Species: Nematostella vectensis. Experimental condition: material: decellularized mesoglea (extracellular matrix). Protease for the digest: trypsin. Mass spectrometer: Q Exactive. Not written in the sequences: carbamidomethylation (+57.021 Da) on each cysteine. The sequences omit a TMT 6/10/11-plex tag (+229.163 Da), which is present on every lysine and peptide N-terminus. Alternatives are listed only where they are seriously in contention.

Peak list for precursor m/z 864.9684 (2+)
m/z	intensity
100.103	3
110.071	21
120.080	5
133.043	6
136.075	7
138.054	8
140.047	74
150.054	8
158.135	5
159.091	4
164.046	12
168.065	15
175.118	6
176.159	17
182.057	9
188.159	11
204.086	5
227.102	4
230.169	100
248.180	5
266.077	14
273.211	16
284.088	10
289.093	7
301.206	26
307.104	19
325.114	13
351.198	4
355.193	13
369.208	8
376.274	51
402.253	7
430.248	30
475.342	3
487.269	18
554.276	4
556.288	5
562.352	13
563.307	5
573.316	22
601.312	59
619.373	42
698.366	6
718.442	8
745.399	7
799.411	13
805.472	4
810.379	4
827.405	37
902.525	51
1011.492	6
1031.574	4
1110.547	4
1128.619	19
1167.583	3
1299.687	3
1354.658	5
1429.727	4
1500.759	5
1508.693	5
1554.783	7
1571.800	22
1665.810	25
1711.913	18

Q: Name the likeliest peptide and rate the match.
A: AEGNPEPSVGWK, very high, 99%

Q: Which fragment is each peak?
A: 159.09 [W immonium]; 227.10 [int. PE]; 230.17 [whole tag]; 273.21 [a1]; 301.21 [b1]; 376.27 [y1]; 402.25 [a2]; 430.25 [b2]; 487.27 [b3]; 562.35 [y2]; 573.32 [a4]; 601.31 [b4]; 619.37 [y3]; 698.37 [b5]; 718.44 [y4]; 799.41 [a6]; 805.47 [y5]; 810.38 [b6-17]; 827.41 [b6]; 902.53 [y6]; 1011.49 [b8]; 1031.57 [y7]; 1128.62 [y8]; 1167.58 [b10]; 1299.69 [y10]

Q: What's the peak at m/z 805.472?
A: The ion y5 gives the peak at m/z 805.472; it corresponds to the last 5 residues (SVGWK), charge 1+.

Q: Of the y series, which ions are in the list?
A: y1, y2, y3, y4, y5, y6, y7, y8 and y10.

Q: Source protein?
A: Ig-like domain-containing protein (NEMVEDRAFT_v1g6574, A7T5N3), residues 24 to 35.